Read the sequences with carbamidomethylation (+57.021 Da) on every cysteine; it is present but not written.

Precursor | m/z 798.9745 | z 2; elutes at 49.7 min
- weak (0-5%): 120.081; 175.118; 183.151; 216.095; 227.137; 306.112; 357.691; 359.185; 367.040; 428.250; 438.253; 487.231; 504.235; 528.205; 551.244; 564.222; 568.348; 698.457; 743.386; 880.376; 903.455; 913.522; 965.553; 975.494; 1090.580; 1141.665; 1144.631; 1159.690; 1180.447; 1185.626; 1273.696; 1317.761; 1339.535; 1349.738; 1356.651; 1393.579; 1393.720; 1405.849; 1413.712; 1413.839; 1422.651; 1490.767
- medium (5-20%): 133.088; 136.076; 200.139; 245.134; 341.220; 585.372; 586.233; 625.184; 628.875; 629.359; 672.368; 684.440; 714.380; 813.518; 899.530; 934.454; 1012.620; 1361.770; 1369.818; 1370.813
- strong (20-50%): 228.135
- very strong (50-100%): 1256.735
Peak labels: 175.118: y1, 585.372: y5, 684.440: y6, 899.530: y8, 1012.620: y9, 1159.690: y10, 1256.735: y11, 628.875: y11++, 1369.818: y12, 228.135: b2, 341.220: b3, 913.522: b8, 568.348: y5-NH3, 1141.665: y10-H2O, 200.139: a2, 428.250: internal-LSQV, 672.368: internal-PFLSQV, 120.081: imm. F
Ranking:
- NILPFLSQVPSLLR: very strong
Cleavages seen: 8 of 13; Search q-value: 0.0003; Neutral mass: 1595.934 Da; Order taken from the database: N1-I2, S7-Q8, P10-L13

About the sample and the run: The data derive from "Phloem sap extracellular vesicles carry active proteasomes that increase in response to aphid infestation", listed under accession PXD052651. Sample source (organism): Cucumis melo var. momordica. Sample conditions: material: phloem sap extracellular vesicles. Proteolysis: trypsin. Analysis was carried out on TripleTOF 5600.